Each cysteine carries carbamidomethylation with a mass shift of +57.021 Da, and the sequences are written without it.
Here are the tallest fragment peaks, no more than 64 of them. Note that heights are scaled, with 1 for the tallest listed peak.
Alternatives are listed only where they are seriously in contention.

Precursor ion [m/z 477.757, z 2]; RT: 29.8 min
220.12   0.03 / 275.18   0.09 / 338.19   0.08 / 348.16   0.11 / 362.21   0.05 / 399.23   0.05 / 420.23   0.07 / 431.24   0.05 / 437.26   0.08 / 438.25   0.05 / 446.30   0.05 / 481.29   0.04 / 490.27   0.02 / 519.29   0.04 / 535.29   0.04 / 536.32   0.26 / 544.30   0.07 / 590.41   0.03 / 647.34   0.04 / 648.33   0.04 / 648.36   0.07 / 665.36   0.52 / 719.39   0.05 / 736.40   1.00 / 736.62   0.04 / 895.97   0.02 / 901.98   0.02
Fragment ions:
ion	m/z
y(3) +VYR	437.26
y(4) +V	536.32
y(5) +E	665.36
y(6) +A	736.40
y(3)-NH3	420.23
y(4)-NH3	519.29
y(5)-H2O	647.34
y(5)-NH3	648.33
VVY internal	362.21
Candidates, best first:
1. AFAEVVYR, probability 99%
Chemical formula: C45H67N11O12 | Bond coverage: 4 of 7 | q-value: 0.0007 | Species: Chlamydomonas reinhardtii | Residues whose order the peaks leave open: A1-F2, V6-R8

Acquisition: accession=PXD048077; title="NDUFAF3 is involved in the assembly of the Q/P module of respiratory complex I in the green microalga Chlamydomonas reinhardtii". Sample origin: Chlamydomonas reinhardtii. Protease: trypsin. The instrument used was Q Exactive.